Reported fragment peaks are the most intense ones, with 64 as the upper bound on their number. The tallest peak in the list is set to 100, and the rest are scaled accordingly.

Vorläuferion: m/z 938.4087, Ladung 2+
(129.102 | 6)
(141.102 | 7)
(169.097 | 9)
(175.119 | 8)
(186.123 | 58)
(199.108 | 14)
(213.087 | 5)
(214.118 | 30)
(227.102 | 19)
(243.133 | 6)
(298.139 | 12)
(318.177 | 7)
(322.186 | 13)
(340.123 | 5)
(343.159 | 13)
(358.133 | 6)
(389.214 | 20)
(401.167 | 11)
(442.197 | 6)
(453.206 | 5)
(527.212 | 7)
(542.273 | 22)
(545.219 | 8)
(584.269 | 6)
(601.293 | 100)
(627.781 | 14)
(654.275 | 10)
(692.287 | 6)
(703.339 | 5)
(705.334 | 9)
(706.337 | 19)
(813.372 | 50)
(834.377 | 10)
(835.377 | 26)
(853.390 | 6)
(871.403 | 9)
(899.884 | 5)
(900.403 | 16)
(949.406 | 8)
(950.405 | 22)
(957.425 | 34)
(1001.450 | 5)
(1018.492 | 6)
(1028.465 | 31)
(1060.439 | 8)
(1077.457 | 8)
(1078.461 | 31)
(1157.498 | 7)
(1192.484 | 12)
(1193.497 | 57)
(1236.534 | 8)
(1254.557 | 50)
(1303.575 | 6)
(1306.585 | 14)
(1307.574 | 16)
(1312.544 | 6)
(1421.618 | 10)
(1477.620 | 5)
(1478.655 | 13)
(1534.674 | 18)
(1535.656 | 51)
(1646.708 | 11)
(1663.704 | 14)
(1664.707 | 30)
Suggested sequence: NVEGGNLDQDEYGYFR (99%)
Molecular formula: C81H114N22O30 | Mass error: -2.3 ppm | Matched intensity: 19% | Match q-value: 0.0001 | Protein's organism: Sordaria macrospora | Observed mass: 1874.803 Da
Peak assignments:
(129.102 | 6) [none]
(141.102 | 7) [none]
(169.097 | 9) [none]
(175.119 | 8) [y1]
(186.123 | 58) [a2]
(199.108 | 14) [none]
(213.087 | 5) [none]
(214.118 | 30) [b2]
(227.102 | 19) [none]
(243.133 | 6) [none]
(298.139 | 12) [none]
(318.177 | 7) [none]
(322.186 | 13) [y2]
(340.123 | 5) [none]
(343.159 | 13) [b3]
(358.133 | 6) [none]
(389.214 | 20) [none]
(401.167 | 11) [none]
(442.197 | 6) [none]
(453.206 | 5) [none]
(527.212 | 7) [none]
(542.273 | 22) [y4]
(545.219 | 8) [none]
(584.269 | 6) [none]
(601.293 | 100) [none]
(627.781 | 14) [none]
(654.275 | 10) [none]
(692.287 | 6) [none]
(703.339 | 5) [none]
(705.334 | 9) [y5]
(706.337 | 19) [none]
(813.372 | 50) [none]
(834.377 | 10) [y6]
(835.377 | 26) [none]
(853.390 | 6) [none]
(871.403 | 9) [none]
(899.884 | 5) [none]
(900.403 | 16) [none]
(949.406 | 8) [y7]
(950.405 | 22) [none]
(957.425 | 34) [none]
(1001.450 | 5) [none]
(1018.492 | 6) [none]
(1028.465 | 31) [none]
(1060.439 | 8) [y8-NH3]
(1077.457 | 8) [y8]
(1078.461 | 31) [none]
(1157.498 | 7) [none]
(1192.484 | 12) [y9]
(1193.497 | 57) [none]
(1236.534 | 8) [none]
(1254.557 | 50) [none]
(1303.575 | 6) [none]
(1306.585 | 14) [none]
(1307.574 | 16) [none]
(1312.544 | 6) [none]
(1421.618 | 10) [none]
(1477.620 | 5) [none]
(1478.655 | 13) [none]
(1534.674 | 18) [none]
(1535.656 | 51) [none]
(1646.708 | 11) [none]
(1663.704 | 14) [none]
(1664.707 | 30) [none]

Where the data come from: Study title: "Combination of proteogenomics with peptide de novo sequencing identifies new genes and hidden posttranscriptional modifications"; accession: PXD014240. Taxon: Sordaria macrospora. Recorded for this sample: strain: R19027 (wild type); genotype: wild type; genome: PRJNA391581; material: mycelium; time: 7 days; medium: BMM liquid medium; method: trypsin digestion, pH 8. Proteolysis was carried out with trypsin.